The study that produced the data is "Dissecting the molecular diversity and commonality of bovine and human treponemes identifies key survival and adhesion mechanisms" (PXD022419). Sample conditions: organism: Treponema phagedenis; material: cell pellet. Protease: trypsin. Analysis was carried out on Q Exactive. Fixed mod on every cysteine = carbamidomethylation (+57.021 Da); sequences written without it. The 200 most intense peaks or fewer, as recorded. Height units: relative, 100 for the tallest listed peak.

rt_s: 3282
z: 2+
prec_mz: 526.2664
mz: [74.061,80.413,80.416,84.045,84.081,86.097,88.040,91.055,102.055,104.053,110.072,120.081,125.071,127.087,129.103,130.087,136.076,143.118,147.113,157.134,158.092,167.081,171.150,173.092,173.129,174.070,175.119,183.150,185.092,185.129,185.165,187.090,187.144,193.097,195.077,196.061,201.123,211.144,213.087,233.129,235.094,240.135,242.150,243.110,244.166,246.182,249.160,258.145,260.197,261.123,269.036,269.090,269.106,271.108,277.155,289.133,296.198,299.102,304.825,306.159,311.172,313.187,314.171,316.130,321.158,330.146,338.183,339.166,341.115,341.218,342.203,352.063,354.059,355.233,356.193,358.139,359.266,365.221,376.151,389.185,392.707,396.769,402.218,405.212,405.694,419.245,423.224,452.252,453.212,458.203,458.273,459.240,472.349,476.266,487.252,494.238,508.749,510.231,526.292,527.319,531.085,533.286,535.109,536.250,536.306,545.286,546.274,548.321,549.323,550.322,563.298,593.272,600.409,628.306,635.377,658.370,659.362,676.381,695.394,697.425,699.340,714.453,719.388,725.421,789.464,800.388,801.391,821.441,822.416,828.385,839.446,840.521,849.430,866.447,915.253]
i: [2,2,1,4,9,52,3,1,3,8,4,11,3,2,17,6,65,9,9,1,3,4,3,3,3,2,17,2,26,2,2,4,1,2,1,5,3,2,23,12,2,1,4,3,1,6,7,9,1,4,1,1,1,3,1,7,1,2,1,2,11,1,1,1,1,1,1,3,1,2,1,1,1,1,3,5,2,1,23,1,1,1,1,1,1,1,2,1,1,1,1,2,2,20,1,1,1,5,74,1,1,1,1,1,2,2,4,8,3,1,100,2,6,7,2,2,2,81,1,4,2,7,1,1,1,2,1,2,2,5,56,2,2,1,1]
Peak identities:
86.097,L/I immonium
88.040,a1
104.053,M immonium
136.076,Y immonium
158.092,y1-17
173.129,int LS-28
175.119,y1
185.092,a2
195.077,b2-18
201.123,int LS
213.087,b2
233.129,int PY-28
240.135,int LSG-18
249.160,int YL-28
258.145,int LSG
261.123,int PY
277.155,int YL
289.133,y2-17
306.159,y2
358.139,b3-18
376.151,b3
389.185,int SGLM
402.218,y3-17
419.245,y3
459.240,y4-17
476.266,y4
545.286,y5-18
546.274,y5-17
563.298,y5
658.370,y6-18
659.362,y6-17
676.381,y6
821.441,y7-18
822.416,y7-17
839.446,y7
Possible peptides: {"DPYLSGLMR": "high, 99%"}
Mods: none; Formula: C46H74N12O14S; Calculated mass: 1050.5168 Da; Error: +1.4 ppm; Matched intensity: 62%; Bond coverage: 7 of 8; Residues whose order the peaks leave open: D1-P2